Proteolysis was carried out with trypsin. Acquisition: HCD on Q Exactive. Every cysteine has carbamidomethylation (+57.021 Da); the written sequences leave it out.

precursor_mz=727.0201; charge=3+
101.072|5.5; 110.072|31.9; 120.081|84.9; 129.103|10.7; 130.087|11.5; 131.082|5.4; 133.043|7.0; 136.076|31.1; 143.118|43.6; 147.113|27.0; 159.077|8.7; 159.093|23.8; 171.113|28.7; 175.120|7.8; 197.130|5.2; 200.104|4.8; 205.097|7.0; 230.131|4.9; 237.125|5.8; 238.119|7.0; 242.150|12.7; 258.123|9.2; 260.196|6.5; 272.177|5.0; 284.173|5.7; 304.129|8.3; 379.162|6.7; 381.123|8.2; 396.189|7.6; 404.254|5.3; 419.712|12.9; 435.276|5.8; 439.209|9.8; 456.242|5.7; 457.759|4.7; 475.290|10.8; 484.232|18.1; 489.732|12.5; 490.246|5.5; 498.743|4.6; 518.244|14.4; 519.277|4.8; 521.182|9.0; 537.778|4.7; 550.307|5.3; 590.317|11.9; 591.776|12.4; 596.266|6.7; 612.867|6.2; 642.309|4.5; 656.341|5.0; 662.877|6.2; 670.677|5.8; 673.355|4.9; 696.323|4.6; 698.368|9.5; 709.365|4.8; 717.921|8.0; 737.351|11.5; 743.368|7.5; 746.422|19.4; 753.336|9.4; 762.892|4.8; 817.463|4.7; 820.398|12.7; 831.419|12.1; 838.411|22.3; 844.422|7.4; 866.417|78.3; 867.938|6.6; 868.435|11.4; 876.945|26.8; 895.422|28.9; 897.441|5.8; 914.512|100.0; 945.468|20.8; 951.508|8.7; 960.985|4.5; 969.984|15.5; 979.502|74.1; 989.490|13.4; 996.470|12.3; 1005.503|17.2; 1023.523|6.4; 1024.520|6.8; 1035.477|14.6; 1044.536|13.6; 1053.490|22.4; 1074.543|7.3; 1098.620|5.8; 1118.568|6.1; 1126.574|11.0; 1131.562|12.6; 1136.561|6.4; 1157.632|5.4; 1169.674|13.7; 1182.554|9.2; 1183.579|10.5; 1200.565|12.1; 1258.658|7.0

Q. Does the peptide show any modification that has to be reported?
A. Yes. Mods: oxidation on M15.

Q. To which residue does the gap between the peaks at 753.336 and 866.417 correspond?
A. A gap of 113.081 fits leucine or isoleucine (L/I), residue mass 113.084.

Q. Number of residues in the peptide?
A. Number of residues: 20.

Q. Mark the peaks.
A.
m/z 147.113: y1+
m/z 260.196: y2+
m/z 475.290: y4+
m/z 590.317: y5+
m/z 737.351: y6+
m/z 838.411: y7+
m/z 895.422: y8+
m/z 996.470: y9+
m/z 498.743: y9++
m/z 1053.490: y10+
m/z 1200.565: y11+
m/z 200.104: b2+
m/z 484.232: b4+
m/z 696.323: b6+
m/z 753.336: b7+
m/z 866.417: b8+
m/z 979.502: b9+
m/z 1126.574: b10+
m/z 1183.579: b11+
m/z 129.103: y1-H2O+
m/z 130.087: y1-NH3+
m/z 673.355: y6-CH4SO+
m/z 820.398: y7-H2O+
m/z 831.419: y8-CH4SO+
m/z 439.209: y8-H2O++
m/z 489.732: y9-H2O++
m/z 989.490: y10-CH4SO+
m/z 1035.477: y10-H2O+
m/z 518.244: y10-H2O++
m/z 1136.561: y11-CH4SO+
m/z 1182.554: y11-H2O+
m/z 591.776: y11-H2O++
m/z 951.508: a9+
m/z 131.082: int. GT-CO
m/z 143.118: int. GL-CO
m/z 159.077: int. GT
m/z 171.113: int. GL
m/z 205.097: int. FG
m/z 242.150: int. QI
m/z 101.072: immonium Q
m/z 110.072: immonium H
m/z 120.081: immonium F

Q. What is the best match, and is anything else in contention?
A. AQFHPDGLIFGTGTM(ox)DSQIK 0.99